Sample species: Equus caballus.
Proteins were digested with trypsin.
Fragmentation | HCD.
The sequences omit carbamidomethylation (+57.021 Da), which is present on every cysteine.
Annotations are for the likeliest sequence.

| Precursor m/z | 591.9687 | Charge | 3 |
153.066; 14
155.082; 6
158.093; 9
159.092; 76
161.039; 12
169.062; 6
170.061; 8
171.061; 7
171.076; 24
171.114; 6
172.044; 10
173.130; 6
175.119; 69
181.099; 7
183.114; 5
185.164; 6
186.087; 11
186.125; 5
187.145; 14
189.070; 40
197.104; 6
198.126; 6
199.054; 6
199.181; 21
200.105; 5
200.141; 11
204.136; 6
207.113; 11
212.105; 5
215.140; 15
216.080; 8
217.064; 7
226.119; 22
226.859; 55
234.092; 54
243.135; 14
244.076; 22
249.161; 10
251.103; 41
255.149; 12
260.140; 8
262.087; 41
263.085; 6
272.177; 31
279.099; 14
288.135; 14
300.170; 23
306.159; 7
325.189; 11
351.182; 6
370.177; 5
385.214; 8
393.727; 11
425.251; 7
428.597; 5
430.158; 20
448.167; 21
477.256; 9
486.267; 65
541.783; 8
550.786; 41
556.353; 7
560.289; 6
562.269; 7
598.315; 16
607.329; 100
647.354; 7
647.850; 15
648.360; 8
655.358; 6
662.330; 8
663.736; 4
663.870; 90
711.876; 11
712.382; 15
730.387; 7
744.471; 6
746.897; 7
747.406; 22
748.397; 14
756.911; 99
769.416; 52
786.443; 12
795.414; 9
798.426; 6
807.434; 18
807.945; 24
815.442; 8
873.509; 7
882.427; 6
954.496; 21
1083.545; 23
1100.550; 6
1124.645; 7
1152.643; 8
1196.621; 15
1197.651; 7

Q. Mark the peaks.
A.
y1 175.119
y2 306.159
y6 786.443
y6²⁺ 393.727
y8²⁺ 486.267
y9²⁺ 550.786
y10²⁺ 607.329
y11²⁺ 663.870
y12²⁺ 756.911
y13²⁺ 807.434
b2 262.087
b3 448.167
y1-NH3 158.093
y6-NH3 769.416
y6-NH3²⁺ 385.214
y8-NH3 954.496
y9-NH3 1083.545
y9-H2O²⁺ 541.783
y10-NH3 1196.621
y11-NH3²⁺ 655.358
y12-NH3²⁺ 748.397
y13-H2O²⁺ 798.426
b2-H2O 244.076
b3-H2O 430.158
a2 234.092
int GQ 186.087
int QP-CO 198.126
int PN 212.105
int IE-CO 215.140
int QP 226.119
int IE 243.135
int TW-CO 260.140
int WL-CO 272.177
int TW 288.135
int WL 300.170
immonium W 159.092

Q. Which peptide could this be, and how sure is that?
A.
#1 CTWLIEGQPNRIMR | 99%

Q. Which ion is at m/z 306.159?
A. m/z 306.159 = y2; the last 2 residues (MR), charge 1+.